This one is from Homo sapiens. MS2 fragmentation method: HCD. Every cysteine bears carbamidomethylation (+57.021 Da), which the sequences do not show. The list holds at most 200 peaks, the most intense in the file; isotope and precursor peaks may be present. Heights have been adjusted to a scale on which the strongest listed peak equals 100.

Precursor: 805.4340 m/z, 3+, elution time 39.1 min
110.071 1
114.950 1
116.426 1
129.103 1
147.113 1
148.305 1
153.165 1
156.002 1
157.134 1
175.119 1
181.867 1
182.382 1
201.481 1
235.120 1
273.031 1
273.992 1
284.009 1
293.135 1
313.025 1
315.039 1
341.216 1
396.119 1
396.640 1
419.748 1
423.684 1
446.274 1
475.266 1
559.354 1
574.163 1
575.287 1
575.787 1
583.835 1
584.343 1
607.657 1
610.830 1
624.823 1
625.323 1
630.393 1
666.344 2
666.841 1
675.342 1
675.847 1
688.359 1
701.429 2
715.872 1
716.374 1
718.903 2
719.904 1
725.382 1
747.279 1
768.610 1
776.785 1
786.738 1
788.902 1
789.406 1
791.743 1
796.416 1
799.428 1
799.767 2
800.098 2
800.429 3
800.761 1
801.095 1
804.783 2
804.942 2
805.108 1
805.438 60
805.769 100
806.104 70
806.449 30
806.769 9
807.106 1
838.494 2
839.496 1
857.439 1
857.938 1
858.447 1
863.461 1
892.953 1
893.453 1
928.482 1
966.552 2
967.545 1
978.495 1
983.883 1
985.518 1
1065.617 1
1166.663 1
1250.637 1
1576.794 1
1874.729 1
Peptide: LLDRHVEDGNVTVQHAALSALR - 0.99
Error: -1.0 ppm
Matched intensity: 82%
Source protein: Rap1 GTPase-GDP dissociation stimulator 1 (RAP1GDS1, P52306)
Residues: 365-386
Observed mass: 2413.280 Da
Fragment ions: 110.07 is H immonium, 175.12 is y1, 419.75 is y8²⁺, 446.27 is y4, 475.27 is y9-NH3²⁺, 559.35 is y5, 575.29 is b10²⁺, 575.79 is b10²⁺ M+1, 583.84 is y11²⁺, 624.82 is b11²⁺, 625.32 is b11²⁺ M+1, 630.39 is y6, 666.34 is b12-H2O²⁺, 666.84 is b12-H2O²⁺ M+1, 675.34 is b12²⁺, 675.85 is b12²⁺ M+1, 701.43 is y7, 715.87 is b13-H2O²⁺, 716.37 is b13-NH3²⁺, 718.90 is y14²⁺, 788.90 is b14²⁺, 789.41 is b14²⁺ M+1, 799.43 is prec-H2O³⁺, 799.77 is prec-NH3³⁺, 800.10 is prec-NH3³⁺ M+1, 800.43 is prec-NH3³⁺ M+2, 800.76 is prec-NH3³⁺ M+3, 805.44 is prec³⁺, 805.77 is prec³⁺ M+1, 806.10 is prec³⁺ M+2, 838.49 is y8, 839.50 is y8 M+1, 857.44 is b15²⁺, 857.94 is b15²⁺ M+1, 863.46 is b7, 892.95 is b16²⁺, 893.45 is b16²⁺ M+1, 928.48 is b17²⁺, 966.55 is y9, 978.50 is b8, 1065.62 is y10, 1166.66 is y11, 1576.79 is b14